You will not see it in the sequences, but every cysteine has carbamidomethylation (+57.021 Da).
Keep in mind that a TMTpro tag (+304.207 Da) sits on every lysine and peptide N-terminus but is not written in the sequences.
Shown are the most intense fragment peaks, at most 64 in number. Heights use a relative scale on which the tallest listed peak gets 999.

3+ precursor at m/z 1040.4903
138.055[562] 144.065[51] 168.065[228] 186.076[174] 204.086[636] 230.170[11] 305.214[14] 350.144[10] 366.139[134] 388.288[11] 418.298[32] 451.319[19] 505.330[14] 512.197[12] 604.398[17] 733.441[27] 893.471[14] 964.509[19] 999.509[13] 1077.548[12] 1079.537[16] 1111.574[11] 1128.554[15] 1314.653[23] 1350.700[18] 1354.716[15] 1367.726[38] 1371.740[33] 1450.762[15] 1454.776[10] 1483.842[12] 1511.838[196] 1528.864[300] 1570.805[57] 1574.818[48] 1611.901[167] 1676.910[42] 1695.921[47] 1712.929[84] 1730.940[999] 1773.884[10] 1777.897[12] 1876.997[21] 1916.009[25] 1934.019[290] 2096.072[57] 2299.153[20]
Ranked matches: unassigned

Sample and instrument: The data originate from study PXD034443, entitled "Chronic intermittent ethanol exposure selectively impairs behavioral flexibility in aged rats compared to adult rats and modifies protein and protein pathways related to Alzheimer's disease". Sample from Rattus norvegicus. The sample: material: hippocampus; time: aged (70 weeks old at start); tmt mix: ethanol gavage and water gavage rats; fraction: 3. Proteins were proteolysed with trypsin. Data were collected on Q Exactive HF.